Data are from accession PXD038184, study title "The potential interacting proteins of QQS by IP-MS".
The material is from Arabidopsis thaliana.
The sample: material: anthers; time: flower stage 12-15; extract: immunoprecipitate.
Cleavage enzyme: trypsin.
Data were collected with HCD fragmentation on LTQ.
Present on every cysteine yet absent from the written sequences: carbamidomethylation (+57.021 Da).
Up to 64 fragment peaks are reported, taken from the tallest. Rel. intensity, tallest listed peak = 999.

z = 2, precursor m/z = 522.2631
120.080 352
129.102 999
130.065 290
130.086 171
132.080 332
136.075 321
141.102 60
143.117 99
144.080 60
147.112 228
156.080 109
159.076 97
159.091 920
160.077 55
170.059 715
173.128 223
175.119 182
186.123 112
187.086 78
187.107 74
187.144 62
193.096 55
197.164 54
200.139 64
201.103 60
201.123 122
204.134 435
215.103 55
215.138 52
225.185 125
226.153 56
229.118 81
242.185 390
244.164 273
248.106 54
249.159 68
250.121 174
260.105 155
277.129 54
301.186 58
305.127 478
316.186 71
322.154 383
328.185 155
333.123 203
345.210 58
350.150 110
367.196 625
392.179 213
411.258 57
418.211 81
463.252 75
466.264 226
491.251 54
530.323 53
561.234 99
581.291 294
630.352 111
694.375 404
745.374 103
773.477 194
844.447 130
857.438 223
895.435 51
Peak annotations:
| m/z | ion |
|---|---|
| 147.11 | y1 +K |
| 204.13 | y2 +G |
| 367.20 | y3 +Y |
| 466.26 | y4 +V |
| 581.29 | y5 +D |
| 694.38 | y6 +I |
| 857.44 | y7 +Y |
| 350.15 | b2 +WY |
| 129.10 | y1-H2O |
| 130.09 | y1-NH3 |
| 186.12 | y2-H2O |
| 187.11 | y2-NH3 |
| 322.15 | a2 |
| 328.19 | IDV internal |
| 392.18 | YID internal |
| 491.25 | YIDV internal |
| 136.08 | immonium Y |
| 159.09 | immonium W |
Ranking:
* WYIDVYGK: almost certain
Chemical formula: C52H70N10O13; Theoretical neutral mass: 1042.5124 Da; Precursor mass error: -0.7 ppm; Matched intensity: 48%; Bond coverage: 7 of 7; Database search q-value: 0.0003; Measured neutral mass: 1042.512 Da